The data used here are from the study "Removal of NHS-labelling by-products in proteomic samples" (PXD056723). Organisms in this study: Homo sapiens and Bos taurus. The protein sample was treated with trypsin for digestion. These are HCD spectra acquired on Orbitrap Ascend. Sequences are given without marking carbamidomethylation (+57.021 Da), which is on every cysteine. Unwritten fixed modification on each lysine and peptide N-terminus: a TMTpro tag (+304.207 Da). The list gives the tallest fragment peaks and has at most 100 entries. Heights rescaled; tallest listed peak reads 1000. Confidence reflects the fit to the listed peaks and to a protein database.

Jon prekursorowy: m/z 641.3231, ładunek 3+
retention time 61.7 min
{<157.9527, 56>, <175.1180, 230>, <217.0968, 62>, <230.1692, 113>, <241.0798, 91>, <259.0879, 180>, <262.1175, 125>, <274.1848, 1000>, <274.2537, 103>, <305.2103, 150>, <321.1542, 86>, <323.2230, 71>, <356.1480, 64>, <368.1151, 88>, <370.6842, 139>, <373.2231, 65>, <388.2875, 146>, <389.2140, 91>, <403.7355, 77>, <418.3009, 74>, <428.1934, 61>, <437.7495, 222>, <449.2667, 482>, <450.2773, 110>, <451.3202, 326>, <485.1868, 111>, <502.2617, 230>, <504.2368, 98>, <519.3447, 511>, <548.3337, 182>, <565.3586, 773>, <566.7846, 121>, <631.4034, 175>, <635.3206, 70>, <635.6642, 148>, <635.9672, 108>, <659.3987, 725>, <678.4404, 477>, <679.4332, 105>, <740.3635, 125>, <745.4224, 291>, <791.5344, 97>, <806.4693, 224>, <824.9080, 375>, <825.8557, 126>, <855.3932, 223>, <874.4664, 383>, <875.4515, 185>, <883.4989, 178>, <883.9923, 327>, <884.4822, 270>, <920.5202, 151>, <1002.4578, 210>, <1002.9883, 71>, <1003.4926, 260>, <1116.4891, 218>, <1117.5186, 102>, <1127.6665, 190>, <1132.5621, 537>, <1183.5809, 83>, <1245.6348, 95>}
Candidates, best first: {"SGPLFNFDVHDDVR": "99%"}
Modified residues: only the fixed ones
Calculated mass: 1920.9655 Da
Error: -9.4 ppm
Matched intensity: 40%
Cleavages seen: 11 of 13
Measured neutral mass: 1920.947 Da
Fragment ions:
175.1180	y1+
274.1848	y2+
305.2103	cleaved tag
321.1542	y5++
368.1151	int(HDD)
370.6842	y6++
389.2140	y3+
428.1934	y7++
449.2667	b2+
504.2368	y4+
631.4034	a4+
635.3206	parent-H2O+++
635.6642	parent-NH3+++
659.3987	b4+
740.3635	y6+
806.4693	b5+
824.9080	b12++
855.3932	y7+
920.5202	b6+
1002.4578	y8+
1116.4891	y9+